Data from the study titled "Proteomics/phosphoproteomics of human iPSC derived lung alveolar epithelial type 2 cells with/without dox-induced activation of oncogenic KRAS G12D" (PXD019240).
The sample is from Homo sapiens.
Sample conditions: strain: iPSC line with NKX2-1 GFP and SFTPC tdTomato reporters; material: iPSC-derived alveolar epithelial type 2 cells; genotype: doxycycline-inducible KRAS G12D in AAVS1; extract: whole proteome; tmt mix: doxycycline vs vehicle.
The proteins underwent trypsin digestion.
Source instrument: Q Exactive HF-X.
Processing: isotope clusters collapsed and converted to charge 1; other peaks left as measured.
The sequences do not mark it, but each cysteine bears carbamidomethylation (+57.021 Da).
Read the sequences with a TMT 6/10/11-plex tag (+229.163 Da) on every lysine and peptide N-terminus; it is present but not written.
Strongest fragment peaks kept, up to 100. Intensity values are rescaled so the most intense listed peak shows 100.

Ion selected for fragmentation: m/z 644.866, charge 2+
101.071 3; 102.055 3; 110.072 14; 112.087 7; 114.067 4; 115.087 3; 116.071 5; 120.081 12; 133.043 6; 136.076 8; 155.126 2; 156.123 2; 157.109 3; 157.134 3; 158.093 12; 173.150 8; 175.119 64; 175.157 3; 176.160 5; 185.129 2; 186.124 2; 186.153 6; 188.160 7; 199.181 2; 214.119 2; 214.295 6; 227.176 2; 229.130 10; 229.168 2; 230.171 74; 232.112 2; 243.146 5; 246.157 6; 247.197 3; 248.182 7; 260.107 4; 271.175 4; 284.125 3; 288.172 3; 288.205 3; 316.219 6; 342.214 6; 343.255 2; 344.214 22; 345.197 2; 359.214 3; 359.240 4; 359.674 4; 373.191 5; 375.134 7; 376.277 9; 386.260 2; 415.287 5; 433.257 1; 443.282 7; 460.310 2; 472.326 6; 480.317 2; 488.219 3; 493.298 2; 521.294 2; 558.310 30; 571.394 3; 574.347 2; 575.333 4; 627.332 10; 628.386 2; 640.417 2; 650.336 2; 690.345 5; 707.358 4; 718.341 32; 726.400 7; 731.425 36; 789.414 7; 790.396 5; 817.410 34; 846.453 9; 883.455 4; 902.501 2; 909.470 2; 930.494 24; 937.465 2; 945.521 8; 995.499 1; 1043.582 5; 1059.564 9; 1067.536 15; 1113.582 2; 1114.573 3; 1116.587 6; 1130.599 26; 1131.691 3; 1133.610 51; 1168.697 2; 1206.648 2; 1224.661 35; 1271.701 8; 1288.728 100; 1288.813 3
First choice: NVDCVLLAR (firm)
Chemical formula: C52[13C]4H98N15[15N]O16S | Monoisotopic mass: 1287.7172 Da | Matched intensity: 59% | Backbone bonds with an ion: 8 of 8 | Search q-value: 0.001 | Protein: S-methyl-5'-thioadenosine phosphorylase (MTAP, Q13126) | Stretches of unproven order: none
Peak assignments: [(112.09, "imm(R-NH3)"), (133.04, "imm(C(cam))"), (157.11, "y1-H2O"), (158.09, "y1-NH3"), (175.12, "y1"), (229.13, "y2-NH3"), (230.17, "intact tag"), (246.16, "y2"), (316.22, "a1"), (342.21, "y3-NH3"), (344.21, "b1"), (359.24, "y3"), (373.19, "internal-CVL"), (375.13, "internal-VDC"), (415.29, "a2"), (443.28, "b2"), (472.33, "y4"), (488.22, "internal-DCVL"), (558.31, "b3"), (571.39, "y5"), (690.35, "a4"), (718.34, "b4"), (731.43, "y6"), (789.41, "a5"), (817.41, "b5"), (846.45, "y7"), (902.50, "a6"), (930.49, "b6"), (945.52, "y8"), (1043.58, "b7"), (1288.73, "prec")]